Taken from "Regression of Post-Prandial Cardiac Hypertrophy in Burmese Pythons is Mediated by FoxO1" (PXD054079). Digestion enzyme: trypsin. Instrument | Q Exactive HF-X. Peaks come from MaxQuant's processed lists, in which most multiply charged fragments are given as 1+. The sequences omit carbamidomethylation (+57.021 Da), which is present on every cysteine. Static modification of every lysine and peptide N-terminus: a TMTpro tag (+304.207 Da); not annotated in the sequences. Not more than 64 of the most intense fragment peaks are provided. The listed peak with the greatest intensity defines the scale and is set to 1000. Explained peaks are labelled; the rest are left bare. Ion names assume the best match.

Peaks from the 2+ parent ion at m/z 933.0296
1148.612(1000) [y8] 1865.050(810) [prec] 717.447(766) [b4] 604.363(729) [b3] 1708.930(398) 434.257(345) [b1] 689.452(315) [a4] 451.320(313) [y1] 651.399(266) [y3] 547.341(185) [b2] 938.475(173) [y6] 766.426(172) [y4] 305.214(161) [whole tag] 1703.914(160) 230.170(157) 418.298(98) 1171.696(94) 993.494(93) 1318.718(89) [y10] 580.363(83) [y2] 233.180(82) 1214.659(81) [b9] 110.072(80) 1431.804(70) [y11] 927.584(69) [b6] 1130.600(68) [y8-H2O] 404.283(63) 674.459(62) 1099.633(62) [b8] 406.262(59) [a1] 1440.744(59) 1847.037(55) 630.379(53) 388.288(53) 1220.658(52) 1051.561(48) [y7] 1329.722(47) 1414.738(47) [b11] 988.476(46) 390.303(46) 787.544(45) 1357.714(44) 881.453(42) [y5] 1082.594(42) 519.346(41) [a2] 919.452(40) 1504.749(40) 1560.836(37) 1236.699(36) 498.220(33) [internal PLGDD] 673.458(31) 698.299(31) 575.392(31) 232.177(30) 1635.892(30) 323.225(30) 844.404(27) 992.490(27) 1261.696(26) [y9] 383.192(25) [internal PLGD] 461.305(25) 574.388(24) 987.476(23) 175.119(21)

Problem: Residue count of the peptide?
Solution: The peptide is 12 residues long.

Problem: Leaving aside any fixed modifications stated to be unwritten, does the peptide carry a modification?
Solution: No, there is none to report.

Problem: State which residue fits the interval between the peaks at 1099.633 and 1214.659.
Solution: They sit 115.026 apart, and that matches aspartate (D) (residue mass 115.027).

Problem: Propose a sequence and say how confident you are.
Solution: ELGIPLGDDAEK
Certainty: secure

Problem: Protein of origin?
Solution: Calcium-binding mitochondrial carrier protein SCaMC-1 (SLC25A24, A0A9F2QZJ3), residues 50 to 61.

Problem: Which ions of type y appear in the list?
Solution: y1, y2, y3, y4, y5, y6, y7, y8, y9, y10 and y11.